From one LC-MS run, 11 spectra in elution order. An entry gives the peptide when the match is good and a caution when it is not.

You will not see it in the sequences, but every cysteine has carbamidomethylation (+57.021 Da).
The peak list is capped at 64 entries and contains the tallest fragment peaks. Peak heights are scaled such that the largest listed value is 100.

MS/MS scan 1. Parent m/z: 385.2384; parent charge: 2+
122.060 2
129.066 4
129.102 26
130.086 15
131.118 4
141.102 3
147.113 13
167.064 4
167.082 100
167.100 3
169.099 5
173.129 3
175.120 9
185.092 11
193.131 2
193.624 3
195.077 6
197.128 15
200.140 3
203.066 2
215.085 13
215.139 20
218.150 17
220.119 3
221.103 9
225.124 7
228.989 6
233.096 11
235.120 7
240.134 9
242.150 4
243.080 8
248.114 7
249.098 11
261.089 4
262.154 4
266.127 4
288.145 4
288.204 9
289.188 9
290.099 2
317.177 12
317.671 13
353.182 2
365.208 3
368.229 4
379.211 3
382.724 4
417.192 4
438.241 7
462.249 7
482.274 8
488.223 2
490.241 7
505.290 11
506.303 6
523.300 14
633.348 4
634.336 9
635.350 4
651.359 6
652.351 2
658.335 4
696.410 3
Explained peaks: none
Best match: no reliable match

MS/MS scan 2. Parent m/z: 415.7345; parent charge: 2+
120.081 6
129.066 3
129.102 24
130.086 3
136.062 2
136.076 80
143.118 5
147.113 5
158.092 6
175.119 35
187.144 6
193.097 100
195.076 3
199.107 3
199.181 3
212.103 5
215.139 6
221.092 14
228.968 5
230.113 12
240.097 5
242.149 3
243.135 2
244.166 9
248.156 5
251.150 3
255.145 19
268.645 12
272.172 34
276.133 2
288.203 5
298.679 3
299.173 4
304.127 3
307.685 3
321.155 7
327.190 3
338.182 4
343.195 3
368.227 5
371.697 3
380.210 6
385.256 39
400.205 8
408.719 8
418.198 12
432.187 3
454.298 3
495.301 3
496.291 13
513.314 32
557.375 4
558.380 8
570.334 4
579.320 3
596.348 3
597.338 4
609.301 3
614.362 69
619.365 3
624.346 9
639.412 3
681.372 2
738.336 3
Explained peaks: none
Best match: none found

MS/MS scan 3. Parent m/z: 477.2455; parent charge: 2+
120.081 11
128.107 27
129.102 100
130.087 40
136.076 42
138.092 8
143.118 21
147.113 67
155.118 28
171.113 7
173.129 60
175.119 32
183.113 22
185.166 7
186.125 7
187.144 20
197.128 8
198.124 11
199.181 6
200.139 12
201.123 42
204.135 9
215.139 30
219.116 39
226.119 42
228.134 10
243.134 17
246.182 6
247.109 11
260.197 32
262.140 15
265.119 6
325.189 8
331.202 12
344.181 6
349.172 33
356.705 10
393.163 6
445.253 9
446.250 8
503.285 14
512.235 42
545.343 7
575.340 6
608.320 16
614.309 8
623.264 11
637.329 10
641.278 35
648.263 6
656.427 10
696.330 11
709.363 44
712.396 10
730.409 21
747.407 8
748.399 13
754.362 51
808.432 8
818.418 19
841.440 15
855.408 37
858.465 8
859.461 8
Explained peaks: none
Best match: not identified

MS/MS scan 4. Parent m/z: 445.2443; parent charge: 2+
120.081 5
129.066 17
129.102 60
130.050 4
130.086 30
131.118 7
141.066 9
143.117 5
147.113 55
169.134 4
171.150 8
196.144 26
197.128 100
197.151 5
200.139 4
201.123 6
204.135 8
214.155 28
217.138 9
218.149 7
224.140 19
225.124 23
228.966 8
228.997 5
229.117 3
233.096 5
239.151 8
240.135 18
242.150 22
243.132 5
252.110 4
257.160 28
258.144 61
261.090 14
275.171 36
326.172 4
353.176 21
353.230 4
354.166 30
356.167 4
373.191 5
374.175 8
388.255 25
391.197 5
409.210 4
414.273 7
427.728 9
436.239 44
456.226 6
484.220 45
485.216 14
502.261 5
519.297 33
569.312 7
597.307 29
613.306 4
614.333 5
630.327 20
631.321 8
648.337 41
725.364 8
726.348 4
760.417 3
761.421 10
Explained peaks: 147.113 y1, 275.171 y2, 388.255 y3, 519.297 y4, 648.337 y5, 761.421 y6, 242.150 b2, 129.102 y1-H2O, 130.086 y1-NH3, 257.160 y2-H2O, 258.144 y2-NH3, 630.327 y5-H2O, 224.140 b2-H2O, 225.124 b2-NH3, 354.166 b3-NH3, 484.220 b4-H2O, 597.307 b5-H2O, 725.364 b6-H2O, 726.348 b6-NH3, 214.155 a2, 436.239 parent-H2O 2+, 233.096 int. EM-CO, 243.132 int. LE, 261.090 int. EM, 356.167 int. LEM-H2O, 373.191 int. MIQ, 374.175 int. LEM
Best match: QLEMIQK
Assignment confidence: high, 98%
Could also be: nothing close
Calculated monoisotopic mass: 888.4739 Da
Precursor error: +0.2 ppm
Intensity explained: 65%
Bonds covered: 6 of 6

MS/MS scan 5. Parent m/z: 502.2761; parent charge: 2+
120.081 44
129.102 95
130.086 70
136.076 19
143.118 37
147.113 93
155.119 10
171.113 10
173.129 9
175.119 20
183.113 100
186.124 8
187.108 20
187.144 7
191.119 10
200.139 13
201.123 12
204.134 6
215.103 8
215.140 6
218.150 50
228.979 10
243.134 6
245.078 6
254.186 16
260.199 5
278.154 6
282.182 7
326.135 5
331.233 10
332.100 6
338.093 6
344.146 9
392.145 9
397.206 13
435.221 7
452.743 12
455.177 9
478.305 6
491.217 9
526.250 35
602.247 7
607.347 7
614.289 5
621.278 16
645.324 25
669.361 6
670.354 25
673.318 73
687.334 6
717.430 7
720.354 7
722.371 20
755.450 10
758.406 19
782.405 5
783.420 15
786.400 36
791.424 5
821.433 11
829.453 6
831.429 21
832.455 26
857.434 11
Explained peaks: none
Best match: none found

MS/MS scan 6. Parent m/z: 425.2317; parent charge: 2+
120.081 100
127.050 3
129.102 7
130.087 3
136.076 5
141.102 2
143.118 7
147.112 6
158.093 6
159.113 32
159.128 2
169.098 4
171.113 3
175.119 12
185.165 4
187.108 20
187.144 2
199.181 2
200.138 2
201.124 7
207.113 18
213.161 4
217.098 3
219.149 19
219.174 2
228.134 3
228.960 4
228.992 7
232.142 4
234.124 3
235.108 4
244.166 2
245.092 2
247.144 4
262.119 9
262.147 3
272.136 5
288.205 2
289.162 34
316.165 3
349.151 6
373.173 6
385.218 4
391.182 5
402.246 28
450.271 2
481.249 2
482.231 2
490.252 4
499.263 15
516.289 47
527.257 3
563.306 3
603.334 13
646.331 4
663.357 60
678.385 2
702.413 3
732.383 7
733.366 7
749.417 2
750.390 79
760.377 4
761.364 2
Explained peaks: 175.119 y1, 232.142 y2, 289.162 y3, 402.246 y4, 516.289 y5, 663.357 y6, 750.390 y7, 187.108 b2, 158.093 y1-NH3, 272.136 y3-NH3, 385.218 y4-NH3, 499.263 y5-NH3, 646.331 y6-NH3, 732.383 y7-H2O, 733.366 y7-NH3, 169.098 b2-H2O, 316.165 b3-H2O, 159.113 a2, 143.118 int. LG-CO, 171.113 int. LG, 200.138 int. NL-CO, 207.113 int. SF-CO, 217.098 int. SF-H2O, 228.134 int. NL, 234.124 int. FN-CO, 235.108 int. SF, 262.119 int. FN, 349.151 int. SFN, 120.081 imm F
Best match: VSFNLGGR
Assignment confidence: high, 99%
Could also be: nothing close
Calculated monoisotopic mass: 848.4505 Da
Precursor error: -1.9 ppm
Intensity explained: 79%
Bonds covered: 7 of 7

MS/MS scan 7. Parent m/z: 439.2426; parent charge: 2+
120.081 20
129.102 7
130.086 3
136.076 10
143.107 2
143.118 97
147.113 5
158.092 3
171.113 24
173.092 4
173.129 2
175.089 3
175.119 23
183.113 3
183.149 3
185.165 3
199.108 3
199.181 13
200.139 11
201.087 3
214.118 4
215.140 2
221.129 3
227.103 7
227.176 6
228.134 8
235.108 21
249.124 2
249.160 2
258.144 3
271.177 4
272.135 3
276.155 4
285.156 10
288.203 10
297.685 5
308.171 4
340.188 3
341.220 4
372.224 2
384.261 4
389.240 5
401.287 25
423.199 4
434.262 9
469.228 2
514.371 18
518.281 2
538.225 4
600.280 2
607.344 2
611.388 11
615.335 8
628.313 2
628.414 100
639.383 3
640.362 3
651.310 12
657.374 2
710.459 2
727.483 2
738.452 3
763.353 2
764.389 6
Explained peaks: 147.113 y1, 276.155 y2, 389.240 y3, 764.389 y6, 228.134 b2, 129.102 y1-H2O, 130.086 y1-NH3, 258.144 y2-H2O, 200.139 a2, 120.081 imm F
Best match: LNNFLEK
Assignment confidence: medium, 70%
Could also be: nothing close

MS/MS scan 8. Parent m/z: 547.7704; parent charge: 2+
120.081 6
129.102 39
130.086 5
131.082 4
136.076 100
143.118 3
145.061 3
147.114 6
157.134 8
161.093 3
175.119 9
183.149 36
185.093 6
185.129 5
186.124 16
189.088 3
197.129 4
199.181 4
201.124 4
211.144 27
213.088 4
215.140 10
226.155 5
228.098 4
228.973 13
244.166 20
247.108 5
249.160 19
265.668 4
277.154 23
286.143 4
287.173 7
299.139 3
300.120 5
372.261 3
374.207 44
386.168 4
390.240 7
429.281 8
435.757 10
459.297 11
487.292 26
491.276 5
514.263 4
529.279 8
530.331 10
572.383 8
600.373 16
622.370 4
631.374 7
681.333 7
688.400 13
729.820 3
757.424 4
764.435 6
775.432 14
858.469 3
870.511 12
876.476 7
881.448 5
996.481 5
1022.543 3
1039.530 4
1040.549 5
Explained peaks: none
Best match: no peptide assigned

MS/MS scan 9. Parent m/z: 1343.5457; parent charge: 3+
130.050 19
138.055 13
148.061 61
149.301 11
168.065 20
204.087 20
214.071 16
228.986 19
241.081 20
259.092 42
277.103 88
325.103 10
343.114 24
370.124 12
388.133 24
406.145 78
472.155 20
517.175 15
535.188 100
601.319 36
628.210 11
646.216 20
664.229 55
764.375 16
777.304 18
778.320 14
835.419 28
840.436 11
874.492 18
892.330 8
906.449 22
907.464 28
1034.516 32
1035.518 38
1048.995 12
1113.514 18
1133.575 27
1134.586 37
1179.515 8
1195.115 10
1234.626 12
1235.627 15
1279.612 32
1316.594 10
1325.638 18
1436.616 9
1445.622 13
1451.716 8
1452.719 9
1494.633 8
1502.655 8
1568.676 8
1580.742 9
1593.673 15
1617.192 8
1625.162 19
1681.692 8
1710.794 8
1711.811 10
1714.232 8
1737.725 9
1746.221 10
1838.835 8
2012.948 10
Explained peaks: none
Best match: no confident match

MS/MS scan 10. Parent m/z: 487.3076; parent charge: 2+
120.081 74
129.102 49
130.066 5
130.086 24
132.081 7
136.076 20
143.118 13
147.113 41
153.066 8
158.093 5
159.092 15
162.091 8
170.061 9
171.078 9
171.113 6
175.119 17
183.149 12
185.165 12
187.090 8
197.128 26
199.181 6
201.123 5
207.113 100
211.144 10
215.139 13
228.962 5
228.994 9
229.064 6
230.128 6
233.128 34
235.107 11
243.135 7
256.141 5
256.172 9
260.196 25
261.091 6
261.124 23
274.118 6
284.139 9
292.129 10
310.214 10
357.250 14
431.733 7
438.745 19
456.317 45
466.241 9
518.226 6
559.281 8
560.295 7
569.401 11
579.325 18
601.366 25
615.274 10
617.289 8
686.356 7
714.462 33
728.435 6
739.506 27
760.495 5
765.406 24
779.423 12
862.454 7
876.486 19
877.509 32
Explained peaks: 147.113 y1, 260.196 y2, 456.317 y4, 569.401 y5, 739.506 y7, 235.107 b2, 292.129 b3, 129.102 y1-H2O, 130.086 y1-NH3, 274.118 b3-H2O, 207.113 a2, 310.214 int. IPV, 120.081 imm F
Best match: SFGIIPVIK
Assignment confidence: fairly high, 90%
Could also be: nothing close
Calculated monoisotopic mass: 972.6008 Da
Precursor error: -0.2 ppm
Intensity explained: 42%
Bonds covered: 6 of 8
Apparently also in the isolation window: LPWLSGFR (2+), giving 175.119 y1, 211.144 b2, 466.241 y4, 579.325 y5, 765.406 y6, 862.454 y7

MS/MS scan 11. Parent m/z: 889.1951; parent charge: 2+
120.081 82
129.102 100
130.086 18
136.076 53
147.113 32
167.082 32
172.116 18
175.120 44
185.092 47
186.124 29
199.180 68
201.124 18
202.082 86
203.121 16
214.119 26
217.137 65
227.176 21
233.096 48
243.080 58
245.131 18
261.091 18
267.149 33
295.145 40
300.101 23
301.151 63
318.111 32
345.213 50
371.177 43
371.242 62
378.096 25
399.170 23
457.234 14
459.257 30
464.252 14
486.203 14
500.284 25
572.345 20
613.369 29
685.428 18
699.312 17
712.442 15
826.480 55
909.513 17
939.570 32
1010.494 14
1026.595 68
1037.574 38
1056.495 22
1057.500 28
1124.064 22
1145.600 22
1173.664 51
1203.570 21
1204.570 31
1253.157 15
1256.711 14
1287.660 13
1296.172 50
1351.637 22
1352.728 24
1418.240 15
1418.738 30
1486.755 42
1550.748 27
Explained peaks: none
Best match: no peptide assigned

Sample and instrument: Recorded for this sample: organism: Metallosphaera javensis; material: whole cells; treatment: none (host monoculture). The sample was digested using trypsin. MS instrument: Orbitrap Exploris 480 | fragmentation: HCD.